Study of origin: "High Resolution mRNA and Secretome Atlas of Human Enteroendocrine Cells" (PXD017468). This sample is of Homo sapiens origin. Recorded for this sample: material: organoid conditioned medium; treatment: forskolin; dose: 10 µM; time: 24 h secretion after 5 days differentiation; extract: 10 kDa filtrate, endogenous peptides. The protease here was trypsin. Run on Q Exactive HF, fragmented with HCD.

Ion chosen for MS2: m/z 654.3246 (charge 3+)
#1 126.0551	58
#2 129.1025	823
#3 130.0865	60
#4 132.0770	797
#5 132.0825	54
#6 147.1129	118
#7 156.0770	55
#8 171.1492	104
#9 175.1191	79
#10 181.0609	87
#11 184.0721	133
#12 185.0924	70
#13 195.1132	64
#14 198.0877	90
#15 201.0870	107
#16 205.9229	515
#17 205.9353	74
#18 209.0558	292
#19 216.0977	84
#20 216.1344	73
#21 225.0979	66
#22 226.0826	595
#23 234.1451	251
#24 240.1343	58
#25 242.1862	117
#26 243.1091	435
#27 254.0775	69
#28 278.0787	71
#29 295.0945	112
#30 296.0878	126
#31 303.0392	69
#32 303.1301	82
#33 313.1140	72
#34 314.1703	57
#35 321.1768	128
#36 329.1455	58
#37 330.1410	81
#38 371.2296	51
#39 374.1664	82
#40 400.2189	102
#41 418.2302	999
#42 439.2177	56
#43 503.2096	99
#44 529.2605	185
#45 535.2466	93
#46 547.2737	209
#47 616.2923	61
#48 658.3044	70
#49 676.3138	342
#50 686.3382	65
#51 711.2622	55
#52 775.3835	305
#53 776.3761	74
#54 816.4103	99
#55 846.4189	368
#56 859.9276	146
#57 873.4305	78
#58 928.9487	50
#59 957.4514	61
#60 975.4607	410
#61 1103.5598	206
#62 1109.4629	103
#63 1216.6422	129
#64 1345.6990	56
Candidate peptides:
1. NQSSQAELKEAVEEPSSK [secure]
Mods: none; Calculated mass: 1959.9385 Da; Intensity explained: 66%; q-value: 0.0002; Protein: Chromogranin-A (CHGA, P10645); Protein positions: 110-127; Taxon: Homo sapiens; Cleavage: one end was not made by the enzyme
Annotated peaks:
129.1025	y1-H2O
130.0865	y1-NH3
147.1129	y1
185.0924	int PS
198.0877	int QS-H2O
201.0870	int AE
216.0977	int QS
216.1344	y2-H2O
225.0979	b2-H2O
226.0826	b2-NH3
234.1451	y2
242.1862	int LK
243.1091	b2
303.1301	int QSS
313.1140	b3-NH3
314.1703	int AEL
321.1768	y3
329.1455	int QAE
330.1410	b3
371.2296	int ELK
374.1664	int SSQA
400.2189	y4-H2O
418.2302	y4
529.2605	y5-H2O
547.2737	y5
658.3044	y6-H2O
676.3138	y6
775.3835	y7
816.4103	y15²⁺
846.4189	y8
859.9276	y16²⁺
957.4514	y9-H2O
975.4607	y9
1103.5598	y10
1216.6422	y11